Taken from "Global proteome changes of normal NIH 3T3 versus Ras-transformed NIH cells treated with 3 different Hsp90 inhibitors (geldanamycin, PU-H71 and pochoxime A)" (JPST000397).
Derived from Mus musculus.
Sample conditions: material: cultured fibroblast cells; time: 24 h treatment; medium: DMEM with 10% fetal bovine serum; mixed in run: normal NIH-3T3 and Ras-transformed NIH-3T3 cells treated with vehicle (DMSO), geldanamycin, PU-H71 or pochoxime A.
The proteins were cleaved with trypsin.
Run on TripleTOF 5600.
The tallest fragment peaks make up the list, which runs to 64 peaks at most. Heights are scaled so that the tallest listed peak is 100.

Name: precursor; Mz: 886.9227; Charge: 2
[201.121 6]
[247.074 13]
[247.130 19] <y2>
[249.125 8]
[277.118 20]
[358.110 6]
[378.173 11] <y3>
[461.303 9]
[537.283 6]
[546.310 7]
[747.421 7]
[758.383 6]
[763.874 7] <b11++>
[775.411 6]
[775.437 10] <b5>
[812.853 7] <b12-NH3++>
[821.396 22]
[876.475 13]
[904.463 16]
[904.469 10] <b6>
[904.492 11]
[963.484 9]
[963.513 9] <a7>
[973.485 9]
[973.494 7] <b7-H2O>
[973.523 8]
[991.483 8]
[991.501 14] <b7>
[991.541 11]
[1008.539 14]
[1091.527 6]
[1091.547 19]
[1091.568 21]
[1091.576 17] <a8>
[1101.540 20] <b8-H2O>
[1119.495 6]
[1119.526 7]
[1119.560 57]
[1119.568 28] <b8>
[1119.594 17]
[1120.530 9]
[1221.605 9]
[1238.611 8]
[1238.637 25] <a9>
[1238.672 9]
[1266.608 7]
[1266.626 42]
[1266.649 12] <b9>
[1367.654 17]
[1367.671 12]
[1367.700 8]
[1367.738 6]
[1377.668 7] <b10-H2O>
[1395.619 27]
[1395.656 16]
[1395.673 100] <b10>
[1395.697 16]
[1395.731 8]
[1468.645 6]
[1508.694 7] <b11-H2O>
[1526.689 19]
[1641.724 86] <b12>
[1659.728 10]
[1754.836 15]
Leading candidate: [+304.2054]-RAGGEESQFEMDI
Estimated confidence: 99%
Formula: C67[13C]7H117N20[15N]O27S
Precursor mass error: -2.5 ppm
Explained intensity: 40%
Cleavages seen: 8 of 12
Source protein: Eukaryotic translation initiation factor 4E-binding protein 1 (Eif4ebp1, Q60876)
Taxon: Mus musculus